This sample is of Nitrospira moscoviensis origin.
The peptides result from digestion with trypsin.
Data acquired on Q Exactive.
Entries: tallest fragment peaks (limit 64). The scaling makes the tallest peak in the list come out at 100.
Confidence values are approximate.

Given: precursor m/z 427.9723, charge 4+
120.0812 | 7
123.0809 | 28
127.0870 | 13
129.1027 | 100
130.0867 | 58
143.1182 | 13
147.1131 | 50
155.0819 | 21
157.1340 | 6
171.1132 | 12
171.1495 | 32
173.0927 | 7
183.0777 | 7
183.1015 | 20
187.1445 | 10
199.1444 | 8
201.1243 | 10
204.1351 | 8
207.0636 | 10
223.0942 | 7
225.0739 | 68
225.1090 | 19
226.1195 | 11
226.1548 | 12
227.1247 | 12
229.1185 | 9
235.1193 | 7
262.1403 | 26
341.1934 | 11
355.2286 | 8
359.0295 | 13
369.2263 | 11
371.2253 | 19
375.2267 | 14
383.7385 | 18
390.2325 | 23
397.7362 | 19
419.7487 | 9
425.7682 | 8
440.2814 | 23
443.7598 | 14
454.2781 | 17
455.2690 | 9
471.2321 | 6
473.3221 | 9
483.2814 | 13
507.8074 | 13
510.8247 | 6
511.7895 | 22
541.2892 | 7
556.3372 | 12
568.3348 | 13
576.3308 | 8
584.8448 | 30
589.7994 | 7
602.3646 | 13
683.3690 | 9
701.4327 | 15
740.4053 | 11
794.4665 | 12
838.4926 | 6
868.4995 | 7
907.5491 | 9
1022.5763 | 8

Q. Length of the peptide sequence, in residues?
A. Residue count: 16.

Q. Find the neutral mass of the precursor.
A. It comes to 1707.860 Da, via (m/z − 1.00728) × 4.

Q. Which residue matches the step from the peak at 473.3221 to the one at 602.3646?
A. The residue mass of glutamate (E) is 129.0426, which matches the gap of 129.0425.

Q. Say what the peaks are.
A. y1-H2O at 129.1027; y1-NH3 at 130.0867; y1 at 147.1131; a2 at 171.1495; b2 at 199.1444; y2 at 204.1351; y7++ at 419.7487; y8++ at 455.2690; y4 at 473.3221; y10++ at 541.2892; y11-NH3++ at 589.7994; y5 at 602.3646; y6 at 701.4327; y7 at 838.4926

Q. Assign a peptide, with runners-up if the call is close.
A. VVEADNGDAHVELRGK
Posterior probability: 99%

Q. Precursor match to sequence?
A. By calculation the m/z is 427.9708, which means an error of +3.6 ppm.

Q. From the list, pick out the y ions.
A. y1, y2, y4, y5, y6, y7, y8 and y10.

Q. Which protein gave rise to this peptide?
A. Chaperone protein DnaK (dnaK, A0A0K2GDF1), residues 93 to 108.